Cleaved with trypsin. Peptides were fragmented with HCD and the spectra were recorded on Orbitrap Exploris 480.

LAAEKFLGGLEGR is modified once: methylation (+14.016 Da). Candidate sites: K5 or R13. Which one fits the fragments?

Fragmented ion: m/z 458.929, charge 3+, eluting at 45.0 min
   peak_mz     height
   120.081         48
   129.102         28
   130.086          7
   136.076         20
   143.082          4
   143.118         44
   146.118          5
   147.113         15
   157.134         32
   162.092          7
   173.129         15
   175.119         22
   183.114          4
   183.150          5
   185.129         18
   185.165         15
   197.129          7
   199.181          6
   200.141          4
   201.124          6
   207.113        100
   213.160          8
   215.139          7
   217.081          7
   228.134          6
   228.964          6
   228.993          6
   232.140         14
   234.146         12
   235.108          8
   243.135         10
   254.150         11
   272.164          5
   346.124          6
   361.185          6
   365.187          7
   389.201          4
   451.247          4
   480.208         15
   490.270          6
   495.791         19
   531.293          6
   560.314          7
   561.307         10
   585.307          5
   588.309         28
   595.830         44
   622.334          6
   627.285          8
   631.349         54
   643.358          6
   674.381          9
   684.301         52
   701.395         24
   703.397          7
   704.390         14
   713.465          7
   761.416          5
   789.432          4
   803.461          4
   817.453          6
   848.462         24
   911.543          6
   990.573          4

Take y6 at 588.309, y7 at 701.395 and y8 at 848.462: this evidence fits K5 and not R13. site: K5 | peptide: LAAEK[Methyl]FLGGLEGR.

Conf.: 0.90
Fragment annotation:
y12^2 631.349
F immonium 120.081
y11^2 595.830
a2 157.134
y6 588.309
y7 701.395
y8 848.462
y1 175.119
y9^2 495.791
b2 185.129
y2 232.140
b6 674.381
y10^2 560.314
y5 531.293
internal-LGG 228.134
internal-AEK[Methyl]F 490.270
y3 361.185
y9 990.573